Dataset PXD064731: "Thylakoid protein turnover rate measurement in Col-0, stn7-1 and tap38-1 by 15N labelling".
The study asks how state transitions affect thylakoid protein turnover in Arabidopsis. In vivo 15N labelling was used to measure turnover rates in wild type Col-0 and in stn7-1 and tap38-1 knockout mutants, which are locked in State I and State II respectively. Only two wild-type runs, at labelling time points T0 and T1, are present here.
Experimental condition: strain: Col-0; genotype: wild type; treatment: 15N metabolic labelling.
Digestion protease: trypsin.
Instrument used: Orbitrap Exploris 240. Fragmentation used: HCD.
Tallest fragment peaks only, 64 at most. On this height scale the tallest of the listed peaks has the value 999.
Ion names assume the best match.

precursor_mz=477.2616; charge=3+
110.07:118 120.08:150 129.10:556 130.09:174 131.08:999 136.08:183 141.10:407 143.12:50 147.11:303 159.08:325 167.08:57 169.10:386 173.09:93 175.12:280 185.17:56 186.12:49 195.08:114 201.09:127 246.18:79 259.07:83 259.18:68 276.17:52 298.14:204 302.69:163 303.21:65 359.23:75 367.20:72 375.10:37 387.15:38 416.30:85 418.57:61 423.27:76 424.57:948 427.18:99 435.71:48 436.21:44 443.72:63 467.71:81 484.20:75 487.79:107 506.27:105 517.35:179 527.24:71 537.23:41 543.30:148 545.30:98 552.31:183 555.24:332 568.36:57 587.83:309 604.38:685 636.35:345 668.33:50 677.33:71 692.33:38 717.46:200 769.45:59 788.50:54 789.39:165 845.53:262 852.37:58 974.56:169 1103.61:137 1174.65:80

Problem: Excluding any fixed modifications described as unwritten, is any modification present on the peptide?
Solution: No.

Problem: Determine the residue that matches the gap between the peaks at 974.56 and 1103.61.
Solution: Spacing 129.05 -> glutamate (E), residue mass 129.04.

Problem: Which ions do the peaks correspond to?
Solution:
- y1+ +R, 175.12
- y2+ +K, 303.21
- y3+ +L, 416.30
- y4+ +T, 517.35
- y4++, 259.18
- y5+ +S, 604.38
- y5++, 302.69
- y6+ +I, 717.46
- y6++, 359.23
- y7+ +A, 788.50
- y8+ +G, 845.53
- y8++, 423.27
- y9+ +E, 974.56
- y9++, 487.79
- y10+ +E, 1103.61
- y10++, 552.31
- y11+ +A, 1174.65
- y11++, 587.83
- y12++ +P, 636.35
- y12+++, 424.57
- b2+ +SA, 159.08
- y10-H2O++, 543.30
- a2+, 131.08
- AP-CO internal, 141.10
- AP internal, 169.10
- AE-CO internal, 173.09
- AE internal, 201.09
- PAE internal, 298.14
- AEEG internal, 387.15
- PAEE internal, 427.18
- PAEEG internal, 484.20
- PAEEGA internal, 555.24

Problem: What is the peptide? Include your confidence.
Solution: SAPAEEGAISTLKR
Match confidence: very strong, 99%